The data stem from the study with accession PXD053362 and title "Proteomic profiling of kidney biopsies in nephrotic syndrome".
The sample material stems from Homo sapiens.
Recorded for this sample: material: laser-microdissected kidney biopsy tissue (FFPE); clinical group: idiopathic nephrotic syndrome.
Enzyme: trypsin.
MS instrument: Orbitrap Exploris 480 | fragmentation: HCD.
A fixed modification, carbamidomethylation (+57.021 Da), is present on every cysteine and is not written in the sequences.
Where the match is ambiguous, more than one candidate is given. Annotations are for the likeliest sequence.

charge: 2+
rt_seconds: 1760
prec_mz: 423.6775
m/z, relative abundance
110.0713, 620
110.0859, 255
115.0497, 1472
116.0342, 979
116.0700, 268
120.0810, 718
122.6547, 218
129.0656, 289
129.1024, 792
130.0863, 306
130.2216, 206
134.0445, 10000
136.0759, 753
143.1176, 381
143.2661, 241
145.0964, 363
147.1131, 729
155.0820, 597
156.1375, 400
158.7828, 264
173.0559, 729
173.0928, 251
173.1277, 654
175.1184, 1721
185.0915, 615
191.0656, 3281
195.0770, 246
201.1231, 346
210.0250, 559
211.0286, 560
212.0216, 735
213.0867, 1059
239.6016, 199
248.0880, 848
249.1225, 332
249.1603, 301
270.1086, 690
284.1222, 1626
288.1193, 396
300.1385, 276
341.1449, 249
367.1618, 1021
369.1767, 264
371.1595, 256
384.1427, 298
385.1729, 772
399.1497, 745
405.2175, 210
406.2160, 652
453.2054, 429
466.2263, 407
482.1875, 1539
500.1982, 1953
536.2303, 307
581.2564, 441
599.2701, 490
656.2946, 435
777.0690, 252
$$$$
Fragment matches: y1 (134.0445), y2 (191.0656), y3 (248.0880), b2 (213.0867), b3 (270.1086), b4 (399.1497), b5 (500.1982), b6 (599.2701), b7 (656.2946), y1-H2O (116.0342), y2-H2O (173.0559), b2-H2O (195.0770), b5-H2O (482.1875), b6-H2O (581.2564), a2 (185.0915), int. GG (115.0497), int. PG (155.0820), int. TV-CO (173.1277), int. TV (201.1231), int. PGE (284.1222), int. GET (288.1193), int. PGET (385.1729)
Peptide call: DPGETVGGD
P(correct): 99%
Other possibilities: -
Modifications: none; Precursor error: +0.2 ppm; Explained intensity: 65%; Bonds covered: 7 of 8; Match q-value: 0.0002; Organism: Homo sapiens; Precursor neutral mass: 845.340 Da; Termini: one end was not made by the enzyme